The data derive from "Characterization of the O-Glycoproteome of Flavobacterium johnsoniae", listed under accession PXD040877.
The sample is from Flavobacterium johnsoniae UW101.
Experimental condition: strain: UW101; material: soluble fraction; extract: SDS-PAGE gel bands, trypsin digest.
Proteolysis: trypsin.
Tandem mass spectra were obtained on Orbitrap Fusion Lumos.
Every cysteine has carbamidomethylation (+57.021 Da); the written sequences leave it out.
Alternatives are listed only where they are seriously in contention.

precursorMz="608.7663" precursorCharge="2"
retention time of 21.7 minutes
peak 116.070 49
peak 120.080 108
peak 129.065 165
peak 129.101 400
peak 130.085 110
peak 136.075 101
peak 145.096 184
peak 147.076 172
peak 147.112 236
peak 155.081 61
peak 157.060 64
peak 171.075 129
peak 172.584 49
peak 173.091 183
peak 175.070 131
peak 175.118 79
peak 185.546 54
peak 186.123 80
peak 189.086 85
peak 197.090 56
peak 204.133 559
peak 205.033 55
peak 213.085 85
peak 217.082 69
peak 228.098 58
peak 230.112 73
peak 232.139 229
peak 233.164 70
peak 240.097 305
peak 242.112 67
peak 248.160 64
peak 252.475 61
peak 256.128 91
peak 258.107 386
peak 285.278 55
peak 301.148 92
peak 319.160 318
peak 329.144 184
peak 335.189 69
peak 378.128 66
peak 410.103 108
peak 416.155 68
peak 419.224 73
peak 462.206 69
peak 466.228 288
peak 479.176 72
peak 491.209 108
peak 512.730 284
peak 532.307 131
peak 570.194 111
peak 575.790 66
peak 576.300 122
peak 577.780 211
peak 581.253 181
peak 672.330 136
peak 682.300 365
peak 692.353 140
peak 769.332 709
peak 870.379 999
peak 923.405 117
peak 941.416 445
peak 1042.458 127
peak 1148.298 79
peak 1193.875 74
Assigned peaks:
| m/z | ion |
|---|---|
| 870.379 | y8 |
| 769.332 | y7 |
| 204.133 | y2 |
| 941.416 | y9 |
| 129.101 | y1-H2O |
| 258.107 | b3-H2O |
| 682.300 | y6 |
| 319.160 | y3 |
| 466.228 | y4 |
| 512.730 | y10-H2O++ |
| 147.112 | y1 |
| 145.096 | internal-TA-CO |
| 329.144 | b4-H2O |
| 173.091 | internal-TA |
| 581.253 | y5 |
| 147.076 | a2 |
| 175.070 | b2 |
| 171.075 | internal-ST-H2O |
| 1042.458 | y10 |
| 923.405 | y9-H2O |
| 130.085 | y1-NH3 |
| 120.080 | imm. F |
| 301.148 | y3-H2O |
| 189.086 | internal-ST |
| 186.123 | y2-H2O |
| 479.176 | internal-TDFD |
| 462.206 | y9-H2O++ |
| 217.082 | internal-TD |
| 378.128 | internal-DFD |
| 157.060 | b2-H2O |
| 155.081 | internal-TA-H2O |
Suggested sequence: SSTATSTDFDGK, confident
Modified residues: none; Chemical formula: C49H77N13O23; Calculated mass: 1215.5255 Da; Share of listed intensity explained: 69%; Backbone bonds with an ion: 10 of 11; Cleavage: one end was not made by the enzyme; Residues the ladder does not order: none